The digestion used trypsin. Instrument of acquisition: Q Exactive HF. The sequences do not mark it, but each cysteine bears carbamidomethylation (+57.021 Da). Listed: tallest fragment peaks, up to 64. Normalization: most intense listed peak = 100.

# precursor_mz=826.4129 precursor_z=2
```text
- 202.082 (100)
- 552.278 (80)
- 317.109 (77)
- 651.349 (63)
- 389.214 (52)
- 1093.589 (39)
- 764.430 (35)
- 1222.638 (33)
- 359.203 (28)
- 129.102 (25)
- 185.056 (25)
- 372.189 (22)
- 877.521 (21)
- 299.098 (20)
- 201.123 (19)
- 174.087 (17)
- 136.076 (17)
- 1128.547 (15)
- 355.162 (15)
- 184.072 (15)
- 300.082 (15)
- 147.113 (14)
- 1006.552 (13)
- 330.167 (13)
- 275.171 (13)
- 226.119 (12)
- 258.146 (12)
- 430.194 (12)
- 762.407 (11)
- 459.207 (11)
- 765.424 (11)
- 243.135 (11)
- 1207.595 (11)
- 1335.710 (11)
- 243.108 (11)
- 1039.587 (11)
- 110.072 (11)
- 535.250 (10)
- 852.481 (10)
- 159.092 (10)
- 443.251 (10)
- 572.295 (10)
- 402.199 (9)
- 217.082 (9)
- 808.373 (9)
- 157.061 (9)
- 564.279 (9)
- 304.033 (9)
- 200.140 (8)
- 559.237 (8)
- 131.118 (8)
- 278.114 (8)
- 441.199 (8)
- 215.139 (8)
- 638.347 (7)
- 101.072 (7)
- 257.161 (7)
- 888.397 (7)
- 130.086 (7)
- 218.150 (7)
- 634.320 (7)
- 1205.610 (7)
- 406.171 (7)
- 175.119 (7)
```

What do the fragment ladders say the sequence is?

The 2+ precursor ion, m/z 826.4129, has neutral mass 1650.811 Da.

In the y series, reading runs from the C-terminus and begins at water plus a proton (19.018):
y1 147.113: +128.095 = K
y2 275.171: +128.058 = Q
y3 389.214: +114.043 = N
y4 552.278: +163.064 = Y
y5 651.349: +99.071 = V
y6 764.430: +113.081 = L/I
y7 877.521: +113.091 = L/I
y8 1006.552: +129.031 = E
y9 1093.589: +87.037 = S
y10 1222.638: +129.049 = E
y11 1335.710: +113.072 = L/I
From the final y ion to the whole peptide (MH+): 316.11 = a stretch that the mass alone does not identify

The b-ion series, read from the N-terminus, with a start of 1.007 (one proton):
b2 202.082: +201.075 = possibly N + S (order not shown)
b3 317.109: +115.027 = D
b4 430.194: +113.085 = L/I
b5 559.237: +129.043 = E
b(n) 888.397: +329.160 = a stretch that the mass alone does not identify

Result: (201.075 Da)DLESELLVYNQK, incomplete where a mass is shown. Any L could be I.

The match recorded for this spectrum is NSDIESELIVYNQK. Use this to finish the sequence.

NS accounts for the 201.075 gap (calc. 201.075).
Total: 1650.810 Da calculated, 1650.811 Da from the precursor.

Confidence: 0.99
What each peak is: 101.07 (imm. Q), 129.10 (y1-H2O), 130.09 (y1-NH3), 136.08 (imm. Y), 147.11 (y1), 174.09 (a2), 184.07 (b2-H2O), 185.06 (b2-NH3), 202.08 (b2), 215.14 (int(IE-CO)), 217.08 (int(ES)), 243.11 (int(NQ)), 243.14 (int(IE)), 257.16 (y2-H2O), 258.15 (y2-NH3), 275.17 (y2), 278.11 (int(YN)), 299.10 (b3-H2O), 300.08 (b3-NH3), 317.11 (b3), 330.17 (int(IES)), 372.19 (y3-NH3), 389.21 (y3), 402.20 (a4), 406.17 (int(YNQ)), 430.19 (b4), 443.25 (int(SELI)), 459.21 (int(IESE)), 535.25 (y4-NH3), 552.28 (y4), 559.24 (b5), 634.32 (y5-NH3), 651.35 (y5), 764.43 (y6), 877.52 (y7), 888.40 (b8), 1006.55 (y8), 1093.59 (y9), 1205.61 (y10-NH3), 1222.64 (y10), 1335.71 (y11)